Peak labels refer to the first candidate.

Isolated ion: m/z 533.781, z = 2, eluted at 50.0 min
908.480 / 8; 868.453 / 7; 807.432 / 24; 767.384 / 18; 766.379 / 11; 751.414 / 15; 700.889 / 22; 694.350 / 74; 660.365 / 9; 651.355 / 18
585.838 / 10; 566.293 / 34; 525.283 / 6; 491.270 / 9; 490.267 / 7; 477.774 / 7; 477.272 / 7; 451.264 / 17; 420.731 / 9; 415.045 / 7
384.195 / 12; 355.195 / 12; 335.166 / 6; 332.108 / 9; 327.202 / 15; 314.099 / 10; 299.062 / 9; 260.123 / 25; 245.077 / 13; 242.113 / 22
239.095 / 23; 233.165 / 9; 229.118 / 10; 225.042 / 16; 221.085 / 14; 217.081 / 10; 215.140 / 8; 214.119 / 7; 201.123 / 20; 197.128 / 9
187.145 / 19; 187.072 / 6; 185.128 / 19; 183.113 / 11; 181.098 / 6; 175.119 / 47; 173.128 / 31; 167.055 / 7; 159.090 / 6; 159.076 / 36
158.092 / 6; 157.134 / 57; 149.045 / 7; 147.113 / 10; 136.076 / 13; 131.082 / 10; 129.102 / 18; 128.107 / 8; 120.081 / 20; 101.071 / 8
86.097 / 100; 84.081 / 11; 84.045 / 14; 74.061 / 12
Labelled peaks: 175.119 (y1), 451.264 (y3), 566.293 (y4), 694.350 (y5), 807.432 (y6), 908.480 (y7), 159.076 (b2), 260.123 (b3), 158.092 (y1-NH3), 242.113 (b3-H2O), 355.195 (b4-H2O), 74.061 (a1), 131.082 (a2), 187.145 (int. TI-CO), 197.128 (int. TI-H2O), 215.140 (int. TI), 84.045 (immonium Q-NH3), 86.097 (immonium L/I), 101.071 (immonium Q), 136.076 (immonium Y)
Match: TGTIQDYIR [very strong]
PTMs: none
Formula: C46H75N13O16
Cleavages seen: 6 of 8
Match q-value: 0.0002
Precursor neutral mass: 1065.547 Da

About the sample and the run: Source organism: Mus musculus. Sample conditions: strain: NRAS-mutated mouse melanoma cells; material: cultured melanoma cells; medium: HAM F-12 with 10% fetal bovine serum; extract: anti-ARAF immunoprecipitation, on-bead tryptic digest. Digestion: trypsin. Fragmentation by HCD; spectra measured on Q Exactive HF-X.